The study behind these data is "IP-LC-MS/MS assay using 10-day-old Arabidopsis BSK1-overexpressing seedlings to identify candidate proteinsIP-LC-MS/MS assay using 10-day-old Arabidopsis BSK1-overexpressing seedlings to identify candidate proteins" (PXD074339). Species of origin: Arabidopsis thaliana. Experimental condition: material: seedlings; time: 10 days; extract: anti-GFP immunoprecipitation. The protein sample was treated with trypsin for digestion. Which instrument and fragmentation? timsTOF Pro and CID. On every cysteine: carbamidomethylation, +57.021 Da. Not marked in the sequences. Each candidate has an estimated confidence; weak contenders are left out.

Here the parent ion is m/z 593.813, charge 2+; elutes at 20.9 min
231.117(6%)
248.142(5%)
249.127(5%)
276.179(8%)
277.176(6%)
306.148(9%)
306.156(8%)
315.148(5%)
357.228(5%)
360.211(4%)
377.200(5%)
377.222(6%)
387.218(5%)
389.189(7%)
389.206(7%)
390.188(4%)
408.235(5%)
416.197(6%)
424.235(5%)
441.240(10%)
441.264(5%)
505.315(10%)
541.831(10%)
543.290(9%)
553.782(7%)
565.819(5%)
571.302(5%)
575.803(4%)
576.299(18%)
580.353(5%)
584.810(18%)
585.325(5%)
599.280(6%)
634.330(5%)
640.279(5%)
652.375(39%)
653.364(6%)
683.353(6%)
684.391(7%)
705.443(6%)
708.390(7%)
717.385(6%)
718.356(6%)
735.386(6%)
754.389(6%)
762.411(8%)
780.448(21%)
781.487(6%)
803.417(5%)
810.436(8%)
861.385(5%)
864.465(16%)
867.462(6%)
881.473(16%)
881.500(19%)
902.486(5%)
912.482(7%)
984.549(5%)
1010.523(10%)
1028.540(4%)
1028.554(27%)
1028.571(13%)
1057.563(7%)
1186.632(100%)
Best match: TGFTQFKTEK
Certainty: very likely, 95%
Modifications: none | Backbone bonds with an ion: 5 of 9 | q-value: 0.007 | Precursor neutral mass: 1185.611 Da
Identified fragments:
b3 306.148
y3 377.200
b4-H2O 389.189
y7 2+ 441.240
y9 2+ 543.290
precursor-H2O 2+ 584.810
y5 652.375
y6-H2O 762.411
y7 881.473
y8-H2O 1010.523
y8 1028.540